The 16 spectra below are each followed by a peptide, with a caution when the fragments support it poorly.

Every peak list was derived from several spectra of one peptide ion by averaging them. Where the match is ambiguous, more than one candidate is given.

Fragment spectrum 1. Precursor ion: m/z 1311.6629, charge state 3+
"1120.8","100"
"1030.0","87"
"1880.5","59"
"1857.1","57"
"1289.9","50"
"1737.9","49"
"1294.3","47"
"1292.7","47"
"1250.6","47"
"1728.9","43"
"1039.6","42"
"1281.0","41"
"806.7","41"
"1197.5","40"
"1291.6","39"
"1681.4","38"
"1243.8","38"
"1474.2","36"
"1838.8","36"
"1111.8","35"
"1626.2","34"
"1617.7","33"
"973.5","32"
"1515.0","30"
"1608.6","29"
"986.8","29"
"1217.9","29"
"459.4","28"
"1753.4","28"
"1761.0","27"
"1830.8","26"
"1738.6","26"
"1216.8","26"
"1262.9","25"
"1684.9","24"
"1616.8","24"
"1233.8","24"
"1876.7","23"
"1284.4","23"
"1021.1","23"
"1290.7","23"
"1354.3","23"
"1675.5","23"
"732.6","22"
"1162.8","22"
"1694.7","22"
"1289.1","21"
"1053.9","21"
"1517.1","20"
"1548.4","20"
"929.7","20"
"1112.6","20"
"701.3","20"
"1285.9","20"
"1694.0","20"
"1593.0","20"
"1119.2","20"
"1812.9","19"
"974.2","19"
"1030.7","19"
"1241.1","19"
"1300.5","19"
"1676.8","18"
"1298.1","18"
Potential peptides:
1. [iTRAQ8plex]-QSQSAPLTVEEQIM[Oxidation]TIYTGTN[Deamidated]GYLDGLEIGQVR (uncertain)
2. [iTRAQ8plex]-QSQSAPLTVEEQ[Deamidated]IM[Oxidation]TIYTGTNGYLDGLEIGQVR (outside chance)
3. [iTRAQ8plex]-Q[Deamidated]SQSAPLTVEEQIM[Oxidation]TIYTGTNGYLDGLEIGQVR (outside chance)
Interpreted peaks, taking the likeliest candidate:
459.4 → y4
701.3 → y6
986.8 → y9
1262.9 → y11
1593.0 → y15
1694.0 → y16
1857.1 → y17
1216.8 → b9
1120.8 → b17^2
1250.6 → b20^2
1474.2 → b24^2
1616.8 → b27^2
1681.4 → b28^2
1737.9 → b29^2
1830.8 → b31^2
1676.8 → y16-NH3
1030.0 → b16-H2O^2
1111.8 → b17-H2O^2
1241.1 → b20-H2O^2
1728.9 → b29-H2O^2

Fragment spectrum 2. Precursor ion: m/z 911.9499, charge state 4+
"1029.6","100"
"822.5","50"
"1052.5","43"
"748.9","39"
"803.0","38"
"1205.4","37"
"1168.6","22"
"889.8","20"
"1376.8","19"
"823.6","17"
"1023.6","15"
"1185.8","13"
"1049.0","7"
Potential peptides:
1. [iTRAQ8plex]-GMVDSVFQAPM[Oxidation]GTGTHHAVLSSYEYVSQGLR (uncertain)
2. [iTRAQ8plex]-GM[Oxidation]VDSVFQAPMGTGTHHAVLSSYEYVSQGLR (outside chance)
Interpreted peaks, taking the likeliest candidate:
822.5 → y7
803.0 → y22^3
1376.8 → y25^2
1168.6 → b8
748.9 → b19^3
1029.6 → b26^3
823.6 → y7 iso1

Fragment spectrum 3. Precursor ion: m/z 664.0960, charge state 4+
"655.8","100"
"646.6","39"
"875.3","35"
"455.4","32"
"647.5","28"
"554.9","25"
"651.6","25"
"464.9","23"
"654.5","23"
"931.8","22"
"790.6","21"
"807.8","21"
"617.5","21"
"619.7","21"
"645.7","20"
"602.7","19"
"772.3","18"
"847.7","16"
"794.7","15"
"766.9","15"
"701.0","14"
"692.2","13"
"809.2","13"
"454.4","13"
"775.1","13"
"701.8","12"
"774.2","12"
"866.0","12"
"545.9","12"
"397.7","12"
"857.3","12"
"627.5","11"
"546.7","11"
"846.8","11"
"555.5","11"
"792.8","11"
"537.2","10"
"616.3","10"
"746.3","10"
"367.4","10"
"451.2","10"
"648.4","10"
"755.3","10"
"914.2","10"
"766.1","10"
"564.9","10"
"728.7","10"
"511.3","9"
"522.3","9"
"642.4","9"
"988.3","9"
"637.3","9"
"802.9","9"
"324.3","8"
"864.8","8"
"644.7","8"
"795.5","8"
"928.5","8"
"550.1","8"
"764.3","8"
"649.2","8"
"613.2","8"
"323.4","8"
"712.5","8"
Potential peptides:
1. [iTRAQ8plex]-VQ[Deamidated]LAETYLSQAALGDAN[Deamidated]ADAIGR (uncertain)
2. [iTRAQ8plex]-VQLAETYLSQ[Deamidated]AALGDAN[Deamidated]ADAIGR (outside chance)
Interpreted peaks, taking the likeliest candidate:
537.2 → y11^2
772.3 → y16^2
646.6 → b3
655.8 → b9^2
755.3 → b11^2
847.7 → b13^2

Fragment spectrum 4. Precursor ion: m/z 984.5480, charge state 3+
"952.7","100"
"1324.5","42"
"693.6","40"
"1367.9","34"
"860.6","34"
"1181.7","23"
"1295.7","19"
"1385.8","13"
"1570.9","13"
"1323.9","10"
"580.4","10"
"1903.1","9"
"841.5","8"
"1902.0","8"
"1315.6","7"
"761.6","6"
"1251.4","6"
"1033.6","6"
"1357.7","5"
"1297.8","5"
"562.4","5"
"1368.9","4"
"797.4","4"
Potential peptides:
1. [iTRAQ8plex]-ITLEVPTDLVALSNMPIMEEK[iTRAQ8plex] (probable)
Interpreted peaks:
580.4 → y2
1181.7 → y7
1295.7 → y8
761.6 → b4
860.6 → b5
1385.8 → b10
693.6 → b10^2
1902.0 → b15
1251.4 → b20^2
562.4 → y2-H2O
1033.6 → y6-NH3
1367.9 → b10-H2O
1368.9 → b10-H2O iso1
1903.1 → b15 iso1

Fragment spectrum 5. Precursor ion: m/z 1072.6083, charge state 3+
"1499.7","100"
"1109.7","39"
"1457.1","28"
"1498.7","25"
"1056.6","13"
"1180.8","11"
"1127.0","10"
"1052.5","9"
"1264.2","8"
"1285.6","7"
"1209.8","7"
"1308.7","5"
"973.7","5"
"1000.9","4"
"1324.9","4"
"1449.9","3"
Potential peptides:
1. [iTRAQ8plex]-IGHLGNVNELQLLGC[Carbamidomethyl]LAGVEM[Oxidation]ILK[iTRAQ8plex] (uncertain)
Interpreted peaks:
1052.5 → y6
1180.8 → y8
1109.7 → y7 or b8

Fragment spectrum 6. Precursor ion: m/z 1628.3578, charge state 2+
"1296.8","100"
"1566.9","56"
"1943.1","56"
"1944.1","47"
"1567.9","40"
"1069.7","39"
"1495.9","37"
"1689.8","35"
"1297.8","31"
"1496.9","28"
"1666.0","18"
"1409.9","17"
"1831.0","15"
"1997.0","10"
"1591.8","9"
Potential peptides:
1. [iTRAQ8plex]-ADDC[Carbamidomethyl]IGPEVESLVASLPEGGVLLLENVR (uncertain)
Interpreted peaks:
1069.7 → y10
1495.9 → y14
1566.9 → y15
1666.0 → y16
1689.8 → b13
1943.1 → b16-H2O
1496.9 → y14 iso1
1567.9 → y15 iso1
1944.1 → b16-H2O iso1

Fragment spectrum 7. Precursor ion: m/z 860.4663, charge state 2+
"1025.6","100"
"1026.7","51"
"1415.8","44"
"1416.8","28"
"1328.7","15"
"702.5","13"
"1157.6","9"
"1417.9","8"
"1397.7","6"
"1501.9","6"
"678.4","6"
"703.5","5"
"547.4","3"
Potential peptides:
1. [iTRAQ8plex]-SATMPPEALEITR (probable)
Interpreted peaks:
702.5 → y6
1025.6 → y9
1328.7 → y12
547.4 → b3-NH3
678.4 → b4-NH3
703.5 → y6 iso1
1026.7 → y9 iso1

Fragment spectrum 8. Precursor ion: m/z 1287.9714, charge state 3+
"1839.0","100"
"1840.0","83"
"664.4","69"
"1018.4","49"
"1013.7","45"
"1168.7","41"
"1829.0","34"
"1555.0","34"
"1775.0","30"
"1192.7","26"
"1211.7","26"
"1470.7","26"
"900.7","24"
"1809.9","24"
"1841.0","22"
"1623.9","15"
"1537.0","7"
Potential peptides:
1. [iTRAQ8plex]-LMDYGFHGPTMSWPVPGTLM[Oxidation]IEPTESESK[iTRAQ8plex] (uncertain)
Interpreted peaks:
1470.7 → y10
1839.0 → y14
1018.4 → y16^2
664.4 → b3
1168.7 → b7
1555.0 → b25^2
1192.7 → y8-H2O
1537.0 → b11-H2O
1623.9 → b12-H2O
1809.9 → b13-H2O
1840.0 → y14 iso1

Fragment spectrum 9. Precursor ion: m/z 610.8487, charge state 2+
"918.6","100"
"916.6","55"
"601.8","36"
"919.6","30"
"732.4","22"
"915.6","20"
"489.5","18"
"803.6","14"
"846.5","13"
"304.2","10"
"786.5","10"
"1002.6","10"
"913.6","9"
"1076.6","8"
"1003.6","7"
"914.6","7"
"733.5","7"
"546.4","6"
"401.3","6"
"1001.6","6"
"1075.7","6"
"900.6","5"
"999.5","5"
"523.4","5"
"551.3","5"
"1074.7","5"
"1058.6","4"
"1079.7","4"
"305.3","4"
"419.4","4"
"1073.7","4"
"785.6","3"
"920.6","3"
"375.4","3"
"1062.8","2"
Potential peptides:
1. [iTRAQ8plex]-ALGSGLN[Deamidated]AGR (probable)
Interpreted peaks:
732.4 → y8
489.5 → b2
546.4 → b3
803.6 → b6
918.6 → b7
401.3 → y4-NH3
785.6 → b6-H2O
786.5 → b6-NH3
900.6 → b7-H2O
601.8 → precursor-H2O^2
733.5 → y8 iso1
919.6 → b7 iso1

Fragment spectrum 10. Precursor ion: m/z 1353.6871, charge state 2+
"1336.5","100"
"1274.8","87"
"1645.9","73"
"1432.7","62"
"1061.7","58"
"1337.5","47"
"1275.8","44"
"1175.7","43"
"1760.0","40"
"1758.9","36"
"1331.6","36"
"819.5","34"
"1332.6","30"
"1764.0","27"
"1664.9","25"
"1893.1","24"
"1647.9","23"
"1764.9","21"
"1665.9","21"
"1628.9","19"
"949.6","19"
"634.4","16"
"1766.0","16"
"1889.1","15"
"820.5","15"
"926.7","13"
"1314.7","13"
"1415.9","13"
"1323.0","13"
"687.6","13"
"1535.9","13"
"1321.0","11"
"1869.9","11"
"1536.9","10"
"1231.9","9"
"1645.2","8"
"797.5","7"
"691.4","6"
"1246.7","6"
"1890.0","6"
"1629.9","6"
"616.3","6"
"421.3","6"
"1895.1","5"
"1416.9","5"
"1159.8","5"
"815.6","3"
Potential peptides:
1. [iTRAQ8plex]-DTLGQEINVTC[Carbamidomethyl]EVQ[Deamidated]QLLGNNR (outside chance)
2. [iTRAQ8plex]-DTLGQEINVTC[Carbamidomethyl]EVQQLLGNN[Deamidated]R (outside chance)
3. [iTRAQ8plex]-DTLGQEINVTC[Carbamidomethyl]EVQQLLGN[Deamidated]NR (outside chance)
4. [iTRAQ8plex]-DTLGQEINVTC[Carbamidomethyl]EVQQ[Deamidated]LLGNNR (outside chance)
Interpreted peaks, taking the likeliest candidate:
1331.6 → y11
1432.7 → y12
1645.9 → y14
1758.9 → y15
634.4 → b3
691.4 → b4
819.5 → b5
1061.7 → b7
1175.7 → b8
1274.8 → b9
1535.9 → b11
1664.9 → b12
1764.0 → b13
1893.1 → b14
797.5 → y7-NH3
1314.7 → y11-NH3
1628.9 → y14-NH3
1869.9 → y16-H2O
616.3 → b3-H2O
1647.9 → b12-NH3
1246.7 → a9
820.5 → b5 iso1
1275.8 → b9 iso1
1332.6 → y11 iso1
1536.9 → b11 iso1
1629.9 → y14-NH3 iso1
1665.9 → b12 iso1
1760.0 → y15 iso1
1764.9 → b13 iso1

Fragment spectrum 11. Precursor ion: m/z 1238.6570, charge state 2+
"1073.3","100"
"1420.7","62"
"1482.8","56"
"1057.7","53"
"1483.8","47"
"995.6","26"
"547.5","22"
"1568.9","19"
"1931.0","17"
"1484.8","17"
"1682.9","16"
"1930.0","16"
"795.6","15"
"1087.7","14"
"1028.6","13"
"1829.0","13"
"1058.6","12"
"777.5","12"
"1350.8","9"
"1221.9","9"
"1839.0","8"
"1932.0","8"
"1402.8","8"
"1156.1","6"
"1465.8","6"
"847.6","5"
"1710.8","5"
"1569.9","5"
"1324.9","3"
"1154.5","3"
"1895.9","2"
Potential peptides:
1. [iTRAQ8plex]-EITFN[Deamidated]FPTIDK[iTRAQ8plex]LDGQE (favoured)
2. [iTRAQ8plex]-EITFNFPTIDK[iTRAQ8plex]LDGQ[Deamidated]E (outside chance)
Interpreted peaks, taking the likeliest candidate:
1221.9 → y8
1829.0 → y13
1930.0 → y14
547.5 → b2
795.6 → b4
1057.7 → b6
1154.5 → b7
1402.8 → y10-NH3
777.5 → b4-H2O
1350.8 → b9-H2O
1465.8 → b10-H2O
1058.6 → b6 iso1
1931.0 → y14 iso1

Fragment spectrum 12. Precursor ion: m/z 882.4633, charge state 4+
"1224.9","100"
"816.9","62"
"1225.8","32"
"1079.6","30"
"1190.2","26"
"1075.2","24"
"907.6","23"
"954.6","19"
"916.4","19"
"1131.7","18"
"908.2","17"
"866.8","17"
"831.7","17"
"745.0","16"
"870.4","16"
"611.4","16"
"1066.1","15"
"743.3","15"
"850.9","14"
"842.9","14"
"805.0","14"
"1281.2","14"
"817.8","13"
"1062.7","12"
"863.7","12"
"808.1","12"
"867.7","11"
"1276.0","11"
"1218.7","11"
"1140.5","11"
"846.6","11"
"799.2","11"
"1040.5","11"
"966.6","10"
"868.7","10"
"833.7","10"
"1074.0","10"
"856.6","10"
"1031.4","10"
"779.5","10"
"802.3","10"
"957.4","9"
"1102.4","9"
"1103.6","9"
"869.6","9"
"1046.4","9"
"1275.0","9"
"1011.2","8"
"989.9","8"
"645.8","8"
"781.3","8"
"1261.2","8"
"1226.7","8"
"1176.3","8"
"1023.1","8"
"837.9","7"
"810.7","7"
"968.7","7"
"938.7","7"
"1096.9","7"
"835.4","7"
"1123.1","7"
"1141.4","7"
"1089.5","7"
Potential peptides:
1. [iTRAQ8plex]-VM[Oxidation]QTWLPASTALLEMMIFHLPSPHTAQR (favoured)
2. [iTRAQ8plex]-VMQTW[Oxidation]LPASTALLEMMIFHLPSPHTAQR (outside chance)
Interpreted peaks, taking the likeliest candidate:
645.8 → y11^2
833.7 → y14^2
954.6 → y16^2
1011.2 → y17^2
1140.5 → y20^2
1176.3 → y21^2
1224.9 → y22^2
816.9 → y22^3
1281.2 → y23^2
966.6 → b5
1079.6 → b6
1261.2 → b19^2
1062.7 → b16^2 or b6-NH3

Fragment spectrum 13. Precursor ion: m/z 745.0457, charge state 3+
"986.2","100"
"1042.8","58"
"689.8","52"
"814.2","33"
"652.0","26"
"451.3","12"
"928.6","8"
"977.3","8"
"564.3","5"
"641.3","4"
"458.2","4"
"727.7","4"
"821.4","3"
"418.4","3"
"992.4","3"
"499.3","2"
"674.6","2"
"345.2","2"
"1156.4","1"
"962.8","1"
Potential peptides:
1. [iTRAQ8plex]-IITHPNFNGNTLDNDIM (secure)
Interpreted peaks:
821.4 → y7
992.4 → y9
418.4 → b1
564.3 → b7^2
814.2 → b12^2
928.6 → b14^2
986.2 → b15^2
1042.8 → b16^2

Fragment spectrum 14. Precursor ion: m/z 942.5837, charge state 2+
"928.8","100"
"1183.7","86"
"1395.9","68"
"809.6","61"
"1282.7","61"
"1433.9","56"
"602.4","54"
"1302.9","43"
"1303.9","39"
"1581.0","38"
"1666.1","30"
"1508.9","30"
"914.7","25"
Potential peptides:
1. [iTRAQ8plex]-AILVNIFGGIMK[iTRAQ8plex] (secure)
Interpreted peaks:
809.6 → y5
1183.7 → y8
1282.7 → y9
1395.9 → y10
1508.9 → y11
602.4 → b3
928.8 → b6
1302.9 → b10
1433.9 → b11
1303.9 → b10 iso1

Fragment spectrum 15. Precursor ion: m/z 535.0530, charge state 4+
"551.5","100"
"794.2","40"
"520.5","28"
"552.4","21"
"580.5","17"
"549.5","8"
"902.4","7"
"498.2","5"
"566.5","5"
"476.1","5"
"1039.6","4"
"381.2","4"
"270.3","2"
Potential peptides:
1. [iTRAQ8plex]-VFPN[Deamidated]GEVQYLHPK[iTRAQ8plex] (uncertain)
2. [iTRAQ8plex]-VFPNGEVQ[Deamidated]YLHPK[iTRAQ8plex] (outside chance)
Interpreted peaks, taking the likeliest candidate:
794.2 → y11^2
551.5 → b2
552.4 → b2 iso1

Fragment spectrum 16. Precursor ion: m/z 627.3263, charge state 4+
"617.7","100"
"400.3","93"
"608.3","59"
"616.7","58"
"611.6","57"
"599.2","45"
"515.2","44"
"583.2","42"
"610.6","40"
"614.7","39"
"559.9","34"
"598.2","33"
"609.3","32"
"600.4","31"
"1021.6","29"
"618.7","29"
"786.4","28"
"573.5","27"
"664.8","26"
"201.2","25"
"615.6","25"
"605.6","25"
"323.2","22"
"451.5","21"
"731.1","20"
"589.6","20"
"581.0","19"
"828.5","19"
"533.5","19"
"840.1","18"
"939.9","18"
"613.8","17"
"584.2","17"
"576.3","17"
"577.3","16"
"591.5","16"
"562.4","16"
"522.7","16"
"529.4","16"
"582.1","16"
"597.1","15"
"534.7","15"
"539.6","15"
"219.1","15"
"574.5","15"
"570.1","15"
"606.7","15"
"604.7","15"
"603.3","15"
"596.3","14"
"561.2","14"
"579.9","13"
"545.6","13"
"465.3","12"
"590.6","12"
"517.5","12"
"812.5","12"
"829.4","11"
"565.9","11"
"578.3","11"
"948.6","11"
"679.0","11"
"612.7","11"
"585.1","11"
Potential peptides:
1. [iTRAQ8plex]-EVVPGM[Oxidation]IVTGM[Oxidation]EVAEIDGAPR (probable)
Interpreted peaks:
400.3 → y4
515.2 → y5
828.5 → y8
731.1 → y14^2
786.4 → b5
840.1 → b13^2
939.9 → b15^2
829.4 → y8 iso1

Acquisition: The sample under study is from Arabidopsis thaliana. Fragmentation | CID. Fragment tolerance: 0.5 m/z.